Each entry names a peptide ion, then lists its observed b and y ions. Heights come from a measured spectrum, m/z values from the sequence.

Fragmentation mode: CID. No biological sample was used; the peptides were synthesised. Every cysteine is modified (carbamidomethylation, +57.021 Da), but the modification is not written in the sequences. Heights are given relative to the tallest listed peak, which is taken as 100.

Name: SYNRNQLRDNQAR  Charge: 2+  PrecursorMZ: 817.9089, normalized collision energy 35
374.215 : 1 [y(3)]
436.738 : 1 [y(7) 2+]
488.258 : 49 [y(4)]
516.770 : 1 [b(8) 2+]
521.247 : 5 [b(4)]
557.789 : 2 [y(9) 2+]
574.284 : 28 [b(9) 2+]
603.284 : 16 [y(5)]
631.305 : 1 [b(10) 2+]
635.290 : 2 [b(5)]
635.840 : 12 [y(10) 2+]
695.335 : 4 [b(11) 2+]
730.853 : 100 [b(12) 2+]
759.386 : 2 [y(6)]
763.348 : 3 [b(6)]
774.393 : 4 [y(12) 2+]
876.432 : 3 [b(7)]
1000.528 : 4 [y(8)]
1032.533 : 10 [b(8)]
1114.571 : 3 [y(9)]
1147.560 : 36 [b(9)]
1389.662 : 1 [b(11)]
1460.699 : 2 [b(12)]

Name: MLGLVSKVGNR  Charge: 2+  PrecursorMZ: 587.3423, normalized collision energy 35
175.119 : 2 [y(1)]
245.132 : 12 [b(2)]
287.177 : 1 [y(5) 2+]
289.162 : 1 [y(2)]
302.153 : 35 [b(3)]
330.693 : 3 [y(6) 2+]
346.183 : 21 [y(3)]
365.220 : 1 [b(7) 2+]
380.227 : 7 [y(7) 2+]
415.237 : 22 [b(4)]
436.769 : 7 [y(8) 2+]
443.265 : 1 [b(9) 2+]
445.252 : 35 [y(4)]
465.280 : 78 [y(9) 2+]
500.286 : 1 [b(10) 2+]
514.306 : 13 [b(5)]
521.822 : 31 [y(10) 2+]
573.347 : 22 [y(5)]
601.338 : 3 [b(6)]
660.379 : 100 [y(6)]
729.433 : 6 [b(7)]
759.447 : 75 [y(7)]
828.501 : 15 [b(8)]
872.531 : 5 [y(8)]
885.523 : 2 [b(9)]
929.553 : 37 [y(9)]
999.566 : 3 [b(10)]
1042.637 : 3 [y(10)]

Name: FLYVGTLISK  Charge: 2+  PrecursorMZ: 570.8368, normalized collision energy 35
234.145 : 7 [y(2)]
261.160 : 34 [b(2)]
347.229 : 3 [y(3)]
424.223 : 26 [b(3)]
440.761 : 9 [y(8) 2+]
460.313 : 3 [y(4)]
497.303 : 1 [y(9) 2+]
523.292 : 20 [b(4)]
561.361 : 13 [y(5)]
580.313 : 1 [b(5)]
618.382 : 54 [y(6)]
681.361 : 1 [b(6)]
717.451 : 36 [y(7)]
794.445 : 2 [b(7)]
880.514 : 100 [y(8)]
907.529 : 4 [b(8)]
993.598 : 2 [y(9)]
994.561 : 2 [b(9)]

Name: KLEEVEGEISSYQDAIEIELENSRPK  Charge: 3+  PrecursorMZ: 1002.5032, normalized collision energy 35
300.174 : 1 [b(5) 2+]
301.174 : 1 [y(5) 2+]
364.695 : 1 [b(6) 2+]
371.229 : 4 [b(3)]
393.206 : 1 [b(7) 2+]
400.267 : 4 [y(3)]
422.238 : 2 [y(7) 2+]
457.727 : 1 [b(8) 2+]
486.759 : 2 [y(8) 2+]
487.299 : 7 [y(4)]
500.271 : 4 [b(4)]
514.269 : 1 [b(9) 2+]
543.301 : 5 [y(9) 2+]
599.340 : 15 [b(5)]
601.301 : 16 [b(11) 2+]
601.342 : 16 [y(5)]
607.822 : 7 [y(10) 2+]
664.364 : 4 [y(11) 2+]
699.883 : 9 [y(12) 2+]
728.383 : 16 [b(6)]
730.384 : 24 [y(6)]
757.396 : 8 [y(13) 2+]
785.404 : 5 [b(7)]
804.375 : 8 [b(14) 2+]
821.426 : 4 [y(14) 2+]
839.894 : 10 [b(15) 2+]
843.468 : 34 [y(7)]
896.436 : 8 [b(16) 2+]
902.957 : 9 [y(15) 2+]
914.447 : 25 [b(8)]
946.473 : 19 [y(16) 2+]
960.957 : 5 [b(17) 2+]
972.511 : 43 [y(8)]
989.989 : 49 [y(17) 2+]
1017.499 : 4 [b(18) 2+]
1027.531 : 22 [b(9)]
1046.531 : 44 [y(18) 2+]
1085.595 : 30 [y(9)]
1111.053 : 18 [y(19) 2+]
1114.563 : 14 [b(10)]
1138.563 : 3 [b(20) 2+]
1139.563 : 100 [y(20) 2+]
1201.595 : 10 [b(11)]
1204.085 : 90 [y(21) 2+]
1214.638 : 41 [y(10)]
1253.619 : 36 [y(22) 2+]
1303.621 : 4 [b(23) 2+]
1318.140 : 36 [y(23) 2+]
1327.722 : 13 [y(11)]
1364.658 : 11 [b(12)]
1381.672 : 32 [b(24) 2+]
1382.662 : 56 [y(24) 2+]
1398.759 : 12 [y(12)]
1439.204 : 35 [y(25) 2+]
1492.717 : 5 [b(13)]
1513.786 : 4 [y(13)]
1607.744 : 6 [b(14)]
1641.844 : 3 [y(14)]
1678.781 : 5 [b(15)]
1791.865 : 4 [b(16)]
1804.908 : 1 [y(15)]
1891.940 : 1 [y(16)]
1920.907 : 1 [b(17)]
1978.972 : 1 [y(17)]

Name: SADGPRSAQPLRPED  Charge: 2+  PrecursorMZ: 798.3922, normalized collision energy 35
263.087 : 1 [y(2)]
274.103 : 1 [b(3)]
331.125 : 1 [b(4)]
336.159 : 1 [b(7) 2+]
360.140 : 1 [y(3)]
427.722 : 1 [y(7) 2+]
435.707 : 1 [b(9) 2+]
463.241 : 1 [y(8) 2+]
484.233 : 1 [b(10) 2+]
506.757 : 1 [y(9) 2+]
516.241 : 1 [y(4)]
584.279 : 1 [b(6)]
584.807 : 1 [y(10) 2+]
618.826 : 6 [b(12) 2+]
629.325 : 1 [y(5)]
633.333 : 1 [y(11) 2+]
661.844 : 100 [y(12) 2+]
667.352 : 1 [b(13) 2+]
671.311 : 1 [b(7)]
719.358 : 1 [y(13) 2+]
726.378 : 3 [y(6)]
731.873 : 10 [b(14) 2+]
742.348 : 1 [b(8)]
754.876 : 1 [y(14) 2+]
854.437 : 1 [y(7)]
870.406 : 3 [b(9)]
925.474 : 1 [y(8)]
967.459 : 1 [b(10)]
1012.506 : 2 [y(9)]
1080.543 : 1 [b(11)]
1168.607 : 1 [y(10)]
1236.644 : 1 [b(12)]
1265.660 : 1 [y(11)]
1333.697 : 1 [b(13)]